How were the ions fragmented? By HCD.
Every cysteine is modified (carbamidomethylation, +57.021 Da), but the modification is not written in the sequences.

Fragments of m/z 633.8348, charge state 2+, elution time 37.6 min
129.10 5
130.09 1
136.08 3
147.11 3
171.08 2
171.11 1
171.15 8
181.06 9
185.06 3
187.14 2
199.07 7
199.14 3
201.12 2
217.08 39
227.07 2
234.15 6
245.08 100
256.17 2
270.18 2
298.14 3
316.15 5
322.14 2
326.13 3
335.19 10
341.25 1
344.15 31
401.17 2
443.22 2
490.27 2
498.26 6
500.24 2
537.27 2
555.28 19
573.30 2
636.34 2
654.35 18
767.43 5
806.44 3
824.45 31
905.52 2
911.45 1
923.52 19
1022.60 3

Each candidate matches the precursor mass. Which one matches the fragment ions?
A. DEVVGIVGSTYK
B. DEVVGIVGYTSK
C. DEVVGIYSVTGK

DEVVGIVGYTSK, candidate B. How many b and y ions match? 12 for A, 14 for B and 10 for C.

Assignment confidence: 0.99
Fragment assignments:
129.10  y1-H2O
130.09  y1-NH3
136.08  imm(Y)
147.11  y1
171.11  int GI
171.15  int VV-CO
199.14  int VV
217.08  a2
227.07  b2-H2O
234.15  y2
245.08  b2
256.17  int VVG
270.18  int VGI
316.15  a3
322.14  int GYT
326.13  b3-H2O
335.19  y3
344.15  b3
443.22  b4
498.26  y4
500.24  b5
537.27  y5-H2O
555.28  y5
636.34  y6-H2O
654.35  y6
767.43  y7
806.44  y8-H2O
824.45  y8
905.52  y9-H2O
923.52  y9
1022.60  y10